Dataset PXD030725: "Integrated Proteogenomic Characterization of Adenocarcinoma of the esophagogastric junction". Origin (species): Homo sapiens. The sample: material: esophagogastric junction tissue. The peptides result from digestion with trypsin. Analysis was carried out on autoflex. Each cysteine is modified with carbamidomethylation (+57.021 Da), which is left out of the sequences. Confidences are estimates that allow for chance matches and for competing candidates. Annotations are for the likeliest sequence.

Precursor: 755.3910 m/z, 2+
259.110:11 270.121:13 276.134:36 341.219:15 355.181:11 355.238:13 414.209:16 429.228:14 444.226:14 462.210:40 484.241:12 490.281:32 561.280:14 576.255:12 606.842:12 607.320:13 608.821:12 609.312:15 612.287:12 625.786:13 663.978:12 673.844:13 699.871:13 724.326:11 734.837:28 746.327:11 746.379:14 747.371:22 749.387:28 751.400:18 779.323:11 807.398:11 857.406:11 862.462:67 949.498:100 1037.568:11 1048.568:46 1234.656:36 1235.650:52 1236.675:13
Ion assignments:
- 490.281: y4
- 749.387: y6
- 862.462: y7
- 949.498: y8
- 1048.568: y9
- 1234.656: y10
- 276.134: b2
- 462.210: b3
- 561.280: b4
- 608.821: y10-H2O(2+)
- 609.312: y10-NH3(2+)
- 259.110: b2-NH3
- 746.379: parent-H2O(2+)
- 1235.650: y10 iso1
Call: FQWVSLCVTELK, confident
Chemical formula: C70H108N16O19S
Calculated mass: 1508.7697 Da
Precursor mass error: -1.5 ppm
Bond coverage: 6 of 11
Order not fixed by the main ion series: F1-Q2, C7-V8, T9-K12